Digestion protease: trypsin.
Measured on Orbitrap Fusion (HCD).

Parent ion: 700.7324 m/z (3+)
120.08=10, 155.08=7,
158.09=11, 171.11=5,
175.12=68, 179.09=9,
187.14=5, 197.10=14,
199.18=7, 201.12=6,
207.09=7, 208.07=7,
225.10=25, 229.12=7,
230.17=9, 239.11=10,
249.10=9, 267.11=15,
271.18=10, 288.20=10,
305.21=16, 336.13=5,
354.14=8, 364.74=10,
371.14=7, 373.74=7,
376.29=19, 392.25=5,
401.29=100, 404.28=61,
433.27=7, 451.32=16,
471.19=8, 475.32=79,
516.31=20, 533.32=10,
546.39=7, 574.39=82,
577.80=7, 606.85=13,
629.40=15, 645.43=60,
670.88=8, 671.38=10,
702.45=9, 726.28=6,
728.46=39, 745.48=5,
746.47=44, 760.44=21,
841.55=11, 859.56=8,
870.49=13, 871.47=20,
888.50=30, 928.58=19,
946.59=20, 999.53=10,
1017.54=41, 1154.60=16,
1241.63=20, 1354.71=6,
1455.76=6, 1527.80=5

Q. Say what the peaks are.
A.
175.12  y1
288.20  y2
401.29  y3
516.31  y4
629.40  y5
760.44  y6
888.50  y7
1017.54  y8
1154.60  y9
577.80  y9^2
1241.63  y10
1354.71  y11
1455.76  y12
404.28  b1
475.32  b2
574.39  b3
645.43  b4
746.47  b5
859.56  b6
946.59  b7
606.85  b9^2
670.88  b10^2
158.09  y1-17
271.18  y2-17
870.49  y7-18
871.47  y7-17
999.53  y8-18
728.46  b5-18
841.55  b6-18
928.58  b7-18
533.32  b8-18^2
376.29  a1
546.39  a3
171.11  int(AV)
197.10  int(SH-28)
201.12  int(LS)
207.09  int(SH-18)
225.10  int(SH)
229.12  int(ID)
239.11  int(HE-28)
249.10  int(HE-18)
267.11  int(HE)
336.13  int(SHE-18)
354.14  int(SHE)
305.21  intact tag
671.38  b10^2 M+1

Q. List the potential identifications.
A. [TMTpro]-VAVATLSHEQMIDLLR
Probability: 0.99

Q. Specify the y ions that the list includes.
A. y1, y2, y3, y4, y5, y6, y7, y8, y9, y10, y11 and y12.